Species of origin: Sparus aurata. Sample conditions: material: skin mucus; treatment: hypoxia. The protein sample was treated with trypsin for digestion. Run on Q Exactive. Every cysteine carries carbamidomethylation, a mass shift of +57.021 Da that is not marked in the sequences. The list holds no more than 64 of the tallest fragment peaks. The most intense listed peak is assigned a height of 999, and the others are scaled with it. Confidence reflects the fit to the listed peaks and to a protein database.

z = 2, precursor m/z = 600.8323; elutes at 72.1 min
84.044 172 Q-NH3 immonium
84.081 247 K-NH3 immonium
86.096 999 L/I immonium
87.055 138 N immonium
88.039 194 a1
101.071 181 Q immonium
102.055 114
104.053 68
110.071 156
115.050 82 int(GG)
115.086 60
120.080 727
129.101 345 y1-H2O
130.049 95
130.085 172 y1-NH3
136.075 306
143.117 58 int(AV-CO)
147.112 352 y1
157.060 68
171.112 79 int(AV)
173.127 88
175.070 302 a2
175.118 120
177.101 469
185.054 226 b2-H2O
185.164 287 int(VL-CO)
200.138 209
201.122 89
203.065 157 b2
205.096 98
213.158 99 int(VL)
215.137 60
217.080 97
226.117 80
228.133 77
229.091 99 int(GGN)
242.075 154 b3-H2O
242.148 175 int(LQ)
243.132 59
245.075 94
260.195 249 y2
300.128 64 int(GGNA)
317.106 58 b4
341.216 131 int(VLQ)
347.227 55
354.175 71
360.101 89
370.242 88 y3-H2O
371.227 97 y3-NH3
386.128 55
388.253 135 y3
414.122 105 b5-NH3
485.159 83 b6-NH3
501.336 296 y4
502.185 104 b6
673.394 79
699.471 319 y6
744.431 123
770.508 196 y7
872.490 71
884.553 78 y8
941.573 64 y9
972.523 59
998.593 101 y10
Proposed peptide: DSGGNAVVLQLK (prob. 0.99)
Calculated mass: 1199.6510 Da; Explained intensity: 64%; Bond coverage: 9 of 11; Measured neutral mass: 1199.650 Da; Cleavage: one end was not made by the enzyme; Order not fixed by the main ion series: D1-S2